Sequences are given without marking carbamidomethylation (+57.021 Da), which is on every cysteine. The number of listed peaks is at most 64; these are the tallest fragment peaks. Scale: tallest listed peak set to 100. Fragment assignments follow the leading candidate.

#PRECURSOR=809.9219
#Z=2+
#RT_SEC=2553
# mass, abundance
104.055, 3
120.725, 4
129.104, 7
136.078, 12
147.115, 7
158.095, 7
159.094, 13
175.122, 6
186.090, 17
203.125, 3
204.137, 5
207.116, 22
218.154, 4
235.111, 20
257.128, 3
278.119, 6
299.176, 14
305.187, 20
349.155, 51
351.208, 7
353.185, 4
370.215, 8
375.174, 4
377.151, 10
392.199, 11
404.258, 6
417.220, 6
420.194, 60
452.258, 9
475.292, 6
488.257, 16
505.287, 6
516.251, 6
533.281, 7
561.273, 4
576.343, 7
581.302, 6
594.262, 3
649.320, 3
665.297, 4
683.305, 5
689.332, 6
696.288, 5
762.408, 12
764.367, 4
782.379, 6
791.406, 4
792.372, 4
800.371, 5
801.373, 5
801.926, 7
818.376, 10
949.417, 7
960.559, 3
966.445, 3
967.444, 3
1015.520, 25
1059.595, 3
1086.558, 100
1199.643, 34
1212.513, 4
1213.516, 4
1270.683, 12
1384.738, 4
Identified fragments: 147.115 -> y1 | 218.154 -> y2 | 305.187 -> y3 | 404.258 -> y4 | 475.292 -> y5 | 576.343 -> y6 | 762.408 -> y8 | 1015.520 -> y11 | 1086.558 -> y12 | 1199.643 -> y13 | 1270.683 -> y14 | 1384.738 -> y15 | 235.111 -> b2 | 349.155 -> b3 | 420.194 -> b4 | 533.281 -> b5 | 129.104 -> y1-H2O | 516.251 -> b5-NH3 | 207.116 -> a2 | 392.199 -> a4 | 505.287 -> a5 | 158.095 -> NA-CO internal | 186.090 -> NA internal | 278.119 -> YN internal | 299.176 -> NAI internal | 353.185 -> AIAN(-nh3) internal | 370.215 -> NAIA internal | 136.078 -> Imm-Y
Match: AYNAIAN(-nh3)GVGETAVSAK, 0.70

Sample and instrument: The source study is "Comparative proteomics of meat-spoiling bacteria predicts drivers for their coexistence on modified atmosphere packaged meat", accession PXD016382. The sample: material: bacterial cells; medium: meat simulation medium; time: exponential growth phase. The enzyme used for digestion was trypsin. Acquisition: HCD on Q Exactive HF-X.